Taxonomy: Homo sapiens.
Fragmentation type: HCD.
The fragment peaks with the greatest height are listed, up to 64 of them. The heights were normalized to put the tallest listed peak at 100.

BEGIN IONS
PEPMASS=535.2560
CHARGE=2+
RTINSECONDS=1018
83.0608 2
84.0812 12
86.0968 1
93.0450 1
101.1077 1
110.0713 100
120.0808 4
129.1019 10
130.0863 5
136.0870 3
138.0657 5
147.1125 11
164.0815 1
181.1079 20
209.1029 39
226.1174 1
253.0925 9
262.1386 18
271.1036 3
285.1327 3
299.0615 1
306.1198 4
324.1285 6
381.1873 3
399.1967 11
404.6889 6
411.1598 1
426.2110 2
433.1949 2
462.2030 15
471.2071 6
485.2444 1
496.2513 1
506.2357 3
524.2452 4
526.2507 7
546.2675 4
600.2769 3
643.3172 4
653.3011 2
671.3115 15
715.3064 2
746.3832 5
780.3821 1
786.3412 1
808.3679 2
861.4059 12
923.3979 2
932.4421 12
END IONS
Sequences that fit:
* HADSLFHDK (very strong)
Mods: none
Calculated monoisotopic mass: 1068.4989 Da
Bonds covered: 8 of 8
Protein's organism: Homo sapiens
Precursor neutral mass: 1068.497 Da
Interpreted peaks: {"y1": 147.1125, "y2": 262.1386, "y3": 399.1967, "y4": 546.2675, "y6": 746.3832, "y7": 861.4059, "y8": 932.4421, "b2": 209.1029, "b3": 324.1285, "b4": 411.1598, "b5": 524.2452, "b6": 671.3115, "b7": 808.3679, "b7++": 404.6889, "b8": 923.3979, "b8++": 462.2030, "y1-H2O": 129.1019, "y1-NH3": 130.0863, "y3-H2O": 381.1873, "b3-H2O": 306.1198, "b5-H2O": 506.2357, "b6-H2O": 653.3011, "a2": 181.1079, "a5": 496.2513, "a6": 643.3172, "prec-H2O++": 526.2507, "internal HD": 253.0925, "internal FH": 285.1327, "imm(K-NH3)": 84.0812, "imm(L/I)": 86.0968, "imm(K)": 101.1077, "imm(H)": 110.0713, "imm(F)": 120.0808}